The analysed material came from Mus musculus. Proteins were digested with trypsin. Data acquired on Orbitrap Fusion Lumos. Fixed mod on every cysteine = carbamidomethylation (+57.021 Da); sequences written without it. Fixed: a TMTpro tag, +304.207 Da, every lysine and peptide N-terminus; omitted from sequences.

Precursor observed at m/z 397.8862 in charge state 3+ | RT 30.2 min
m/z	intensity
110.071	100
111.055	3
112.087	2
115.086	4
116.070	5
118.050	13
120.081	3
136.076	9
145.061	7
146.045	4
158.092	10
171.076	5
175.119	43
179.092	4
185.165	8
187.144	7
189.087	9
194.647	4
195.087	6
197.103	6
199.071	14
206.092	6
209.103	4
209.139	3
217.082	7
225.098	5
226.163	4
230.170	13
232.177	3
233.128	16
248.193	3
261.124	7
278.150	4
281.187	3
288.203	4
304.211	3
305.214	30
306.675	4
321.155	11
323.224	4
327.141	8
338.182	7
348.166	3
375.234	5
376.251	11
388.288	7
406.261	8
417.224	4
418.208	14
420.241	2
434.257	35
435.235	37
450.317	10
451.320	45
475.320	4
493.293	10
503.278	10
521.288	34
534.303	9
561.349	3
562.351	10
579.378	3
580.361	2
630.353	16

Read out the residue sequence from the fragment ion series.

A neutral mass of 1190.637 Da follows from the precursor at m/z 397.8862 with charge 3+.

y series, C-terminal end first, starting from the mass of water plus a proton (19.018):
y1 175.119: +156.101 = R
y2 338.182: +163.063 = Y
y3 435.235: +97.053 = P
y4 534.303: +99.068 = V
Last y ion to whole peptide (MH+): 657.34 = a stretch that the mass alone does not identify

The b ladder begins at 1.007 (a proton) and is read from the N-terminus:
b1 434.257: +433.250 = E with the terminal +304.21
b2 521.288: +87.031 = S

Joining the ladders at b 521.288 and y 534.303: 137.06 = H

It matches ESHVPYR, which is 1190.637 Da by calculation.

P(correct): 0.99
Annotated peaks:
ion	m/z
immonium H	110.07
immonium R-NH3	112.09
immonium Y	136.08
y1-NH3	158.09
y1	175.12
internal-SH-CO	197.10
internal-SH	225.10
internal-PY-CO	233.13
internal-PY	261.12
cleaved tag	305.21
y2-NH3	321.16
y2	338.18
a1	406.26
y3-H2O	417.22
y3-NH3	418.21
b1	434.26
y3	435.24
a2	493.29
b2-H2O	503.28
b2	521.29
y4	534.30
a3	630.35